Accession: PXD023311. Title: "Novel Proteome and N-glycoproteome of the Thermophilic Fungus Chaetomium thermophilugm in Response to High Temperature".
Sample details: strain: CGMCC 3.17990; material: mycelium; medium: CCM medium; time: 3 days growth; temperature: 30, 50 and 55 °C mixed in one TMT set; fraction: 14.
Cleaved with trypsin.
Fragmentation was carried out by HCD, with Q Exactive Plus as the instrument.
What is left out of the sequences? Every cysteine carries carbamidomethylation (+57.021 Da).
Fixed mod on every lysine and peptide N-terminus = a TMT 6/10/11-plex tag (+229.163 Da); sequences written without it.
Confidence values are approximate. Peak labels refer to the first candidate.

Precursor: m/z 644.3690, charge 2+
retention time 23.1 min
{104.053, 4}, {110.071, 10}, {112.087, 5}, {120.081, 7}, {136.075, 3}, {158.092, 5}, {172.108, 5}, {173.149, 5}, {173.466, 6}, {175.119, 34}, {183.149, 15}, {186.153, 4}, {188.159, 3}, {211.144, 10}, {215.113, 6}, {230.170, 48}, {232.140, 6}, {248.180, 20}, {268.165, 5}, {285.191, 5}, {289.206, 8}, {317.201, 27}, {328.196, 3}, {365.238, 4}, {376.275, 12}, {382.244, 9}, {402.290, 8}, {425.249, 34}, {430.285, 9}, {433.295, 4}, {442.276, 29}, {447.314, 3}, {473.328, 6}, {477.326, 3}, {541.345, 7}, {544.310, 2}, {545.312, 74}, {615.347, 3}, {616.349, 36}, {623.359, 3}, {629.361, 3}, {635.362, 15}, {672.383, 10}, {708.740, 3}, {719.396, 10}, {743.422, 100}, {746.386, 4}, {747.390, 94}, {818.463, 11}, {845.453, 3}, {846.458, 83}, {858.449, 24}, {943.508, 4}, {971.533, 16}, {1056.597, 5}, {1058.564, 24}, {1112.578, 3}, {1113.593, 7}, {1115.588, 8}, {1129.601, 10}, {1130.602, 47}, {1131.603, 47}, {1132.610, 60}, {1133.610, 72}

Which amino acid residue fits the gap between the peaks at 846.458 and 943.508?
For a gap of 97.050, the match is proline (P), with residue mass 97.053.

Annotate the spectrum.
y1 +R at 175.12; y2 +G at 232.14; y4 +PI at 442.28; y5 +V at 541.35; y6 +M at 672.38; y7 +A at 743.42; y8 +D at 858.45; y9 +I at 971.53; b1 +S at 317.20; b2 +I at 430.29; b3 +D at 545.31; b4 +A at 616.35; b5 +M at 747.39; b6 +V at 846.46; b7 +P at 943.51; b8 +I at 1056.60; y1-NH3 at 158.09; y2-NH3 at 215.11; y3-NH3 at 328.20; y4-NH3 at 425.25; a1 at 289.21; a2 at 402.29; a5 at 719.40; a6 at 818.46; p-H2O(2+) at 635.36; internal-PI-CO at 183.15; internal-PI at 211.14; internal-PIG at 268.17; immonium M at 104.05; immonium R-NH3 at 112.09; whole tag at 230.17

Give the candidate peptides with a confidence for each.
SIDAMVPIGR
Conf.: 99%

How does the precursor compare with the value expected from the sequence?
The calculated m/z comes out at 644.3683, for an error of +1.2 ppm.

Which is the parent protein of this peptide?
ATP synthase subunit alpha (CTHT_0073120, G0SHR7, Chaetomium thermophilum), residues 193 to 202.